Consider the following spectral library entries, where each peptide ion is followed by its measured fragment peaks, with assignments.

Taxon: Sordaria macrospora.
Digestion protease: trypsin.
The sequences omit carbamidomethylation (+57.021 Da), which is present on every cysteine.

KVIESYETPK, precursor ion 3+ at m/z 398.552
84.043	9	immonium E-H2O
84.081	47	immonium K-NH3
86.097	52	immonium L/I
102.055	27	immonium E
110.072	26	?
120.081	31	?
126.470	5	?
129.102	39	y1-H2O
136.076	100	immonium Y
147.113	17	y1
175.119	11	?
223.107	6	?
226.155	6	y2-H2O
244.165	53	y2
267.107	8	?
272.171	32	?
301.791	7	?
341.255	10	b3
345.212	16	y3
367.245	15	?
409.228	16	?
438.233	19	?
456.242	17	y4-H2O
470.296	8	b4
474.254	16	y4
486.319	11	?
510.284	28	?
514.315	38	?
539.318	16	b5-H2O
548.022	5	?
557.327	5	b5
581.316	40	?
585.390	8	?
613.379	26	?
637.316	6	y5
665.282	5	?
680.382	6	?
683.300	6	?
684.415	6	?
724.351	6	y6
Reliability: 0.99

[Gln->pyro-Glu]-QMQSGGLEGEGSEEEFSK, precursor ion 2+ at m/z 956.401
147.113	7	y1
198.088	4	?
234.145	16	y2
243.080	8	b2
260.107	4	MQ internal
313.113	3	?
338.182	4	?
371.138	38	b3
381.213	20	y3
426.198	4	?
440.160	13	b4-H2O
444.209	7	?
458.169	11	b4
492.248	4	y4-H2O
497.180	31	b5-H2O
510.255	15	y4
515.191	13	b5
554.200	13	b6-H2O
555.181	7	b6-NH3
572.211	75	b6
639.298	13	y5
685.298	10	b7
718.252	4	?
768.337	10	y6
787.403	5	?
814.339	4	b8
847.303	4	?
855.372	10	y7
894.381	4	y8-H2O
912.394	51	y8
913.386	4	?
1041.437	13	y9
1080.445	8	y10-H2O
1098.458	100	y10
1209.495	21	y11-H2O
1227.500	55	y11
1340.585	13	y12
1397.605	17	y13
1454.637	18	y14
1541.652	11	y15
Reliability: 0.99